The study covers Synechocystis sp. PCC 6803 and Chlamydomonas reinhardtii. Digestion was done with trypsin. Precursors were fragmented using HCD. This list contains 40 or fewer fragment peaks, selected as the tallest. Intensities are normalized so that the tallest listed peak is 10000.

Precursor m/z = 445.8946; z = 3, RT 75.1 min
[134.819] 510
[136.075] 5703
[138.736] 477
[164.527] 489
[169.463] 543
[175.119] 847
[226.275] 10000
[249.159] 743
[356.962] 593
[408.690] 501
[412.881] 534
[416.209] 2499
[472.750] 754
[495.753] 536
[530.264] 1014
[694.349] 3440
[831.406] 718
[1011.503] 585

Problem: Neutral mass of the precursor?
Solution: A neutral mass of 1334.662 Da follows from (m/z − 1.00728) × 3.

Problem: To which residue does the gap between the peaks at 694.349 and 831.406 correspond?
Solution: With a residue mass of 137.059, histidine (H) matches the gap of 137.057.

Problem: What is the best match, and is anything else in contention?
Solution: YLDLHDLYQR
Chance of being right: 0.99

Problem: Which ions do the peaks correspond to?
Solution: 136.075 is imm. Y; 694.349 is y5; 416.209 is y6++; 530.264 is y8++; 175.119 is y1; 472.750 is y7++; 249.159 is a2; 831.406 is y6

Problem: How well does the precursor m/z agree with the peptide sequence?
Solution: From the calculated m/z, 445.8946, an error of +0.1 ppm follows.

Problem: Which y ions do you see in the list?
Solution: y1, y5, y6, y7 and y8.

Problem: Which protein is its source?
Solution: Splicing factor 3a, subunit 3 (CHLRE_06g297750v5, A0A2K3DQQ7, Chlamydomonas reinhardtii), residues 132 to 141.